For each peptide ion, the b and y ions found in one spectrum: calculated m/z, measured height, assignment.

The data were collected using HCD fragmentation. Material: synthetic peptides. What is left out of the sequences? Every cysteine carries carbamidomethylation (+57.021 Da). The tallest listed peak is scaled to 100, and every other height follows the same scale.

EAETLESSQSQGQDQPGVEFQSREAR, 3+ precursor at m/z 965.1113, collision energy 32
175.119 / 16 <y1+>
201.087 / 28 <b2+>
246.156 / 25 <y2+>
266.154 / 2 <y4++>
309.670 / 4 <y5++>
330.130 / 18 <b3+>
373.699 / 2 <y6++>
375.199 / 5 <y3+>
431.177 / 13 <b4+>
447.233 / 10 <y7++>
511.754 / 18 <y8++>
531.300 / 2 <y4+>
544.261 / 7 <b5+>
561.289 / 2 <y9++>
589.799 / 7 <y10++>
618.332 / 2 <y5+>
638.326 / 75 <y11++>
673.304 / 6 <b6+>
702.355 / 100 <y12++>
759.868 / 11 <y13++>
823.898 / 6 <y14++>
852.408 / 46 <y15++>
893.459 / 7 <y7+>
916.438 / 15 <y16++>
959.954 / 47 <y17++>
1023.983 / 18 <y18++>
1067.499 / 38 <y19++>
1111.015 / 95 <y20++>
1175.536 / 76 <y21++>
1232.078 / 35 <y22++>
1275.644 / 4 <y11+>
1282.602 / 28 <y23++>
1347.124 / 8 <y24++>
1403.703 / 13 <y12+>

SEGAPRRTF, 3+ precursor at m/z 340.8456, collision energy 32
166.086 / 9 <y1+>
217.082 / 8 <b2+>
267.134 / 4 <y2+>
338.698 / 11 <y5++>
374.217 / 6 <y6++>
402.727 / 100 <y7++>
423.235 / 5 <y3+>
467.249 / 28 <y8++>

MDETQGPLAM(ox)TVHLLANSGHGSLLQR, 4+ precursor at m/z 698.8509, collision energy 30
175.119 / 3 <y1+>
247.075 / 37 <b2+>
376.117 / 23 <b3+>
405.733 / 15 <y7++>
477.165 / 14 <b4+>
477.759 / 6 <y9++>
534.781 / 3 <y10++>
570.299 / 10 <y11++>
605.224 / 2 <b5+>
616.378 / 2 <y5+>
617.328 / 8 <y17+++>
626.841 / 8 <y12++>
641.007 / 16 <y18+++>
673.399 / 21 <y6+>
683.383 / 15 <y13++>
711.053 / 59 <y20+++>
730.060 / 100 <y21+++>
751.913 / 31 <y14++>
772.746 / 8 <y22+++>
801.447 / 10 <y15++>
806.429 / 12 <y23+++>
810.458 / 3 <y7+>
849.443 / 3 <y24+++>
851.971 / 11 <y16++>
867.480 / 6 <y8+>
887.785 / 3 <y25+++>
925.489 / 24 <y17++>
954.512 / 6 <y9+>
961.007 / 27 <y18++>
1017.549 / 7 <y19++>
1066.076 / 14 <y20++>
1068.554 / 8 <y10+>
1094.586 / 20 <y21++>
1139.592 / 9 <y11+>
1252.676 / 5 <y12+>

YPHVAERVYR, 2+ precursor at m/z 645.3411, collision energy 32
175.119 / 36 <y1+>
261.123 / 7 <b2+>
338.182 / 3 <y2+>
398.182 / 19 <b3+>
437.251 / 9 <y3+>
446.754 / 2 <y7++>
476.754 / 2 <b8++>
497.251 / 6 <b4+>
515.283 / 100 <y8++>
558.285 / 5 <b9++>
563.809 / 74 <y9++>
593.352 / 13 <y4+>
697.330 / 7 <b6+>
793.432 / 14 <y6+>
853.432 / 4 <b7+>
892.500 / 11 <y7+>
952.500 / 3 <b8+>
1029.559 / 14 <y8+>
1115.563 / 16 <b9+>

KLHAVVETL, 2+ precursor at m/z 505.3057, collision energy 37
132.102 / 96 <y1+>
233.150 / 100 <y2+>
242.186 / 10 <b2+>
275.179 / 14 <b5++>
324.713 / 10 <b6++>
379.245 / 29 <b3+>
389.235 / 6 <b7++>
439.758 / 6 <b8++>
450.282 / 26 <b4+>
549.351 / 72 <b5+>
648.419 / 31 <b6+>
777.462 / 38 <b7+>
878.509 / 7 <b8+>

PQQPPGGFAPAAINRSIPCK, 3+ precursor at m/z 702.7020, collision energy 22
147.113 / 1 <y1+>
226.119 / 21 <b2+>
354.177 / 43 <b3+>
404.196 / 9 <y3+>
451.230 / 2 <b4+>
548.283 / 1 <b5+>
613.837 / 4 <y11++>
649.356 / 2 <y12++>
662.326 / 1 <b7+>
722.890 / 1 <y13++>
751.897 / 2 <b15++>
779.912 / 1 <y15++>
809.394 / 1 <b8+>
828.438 / 11 <y16++>
851.955 / 8 <b17++>
876.964 / 100 <y17++>
880.431 / 2 <b9+>
940.994 / 20 <y18++>
980.497 / 1 <b19++>
1005.023 / 1 <y19++>
1058.578 / 1 <y9+>
1226.667 / 1 <y11+>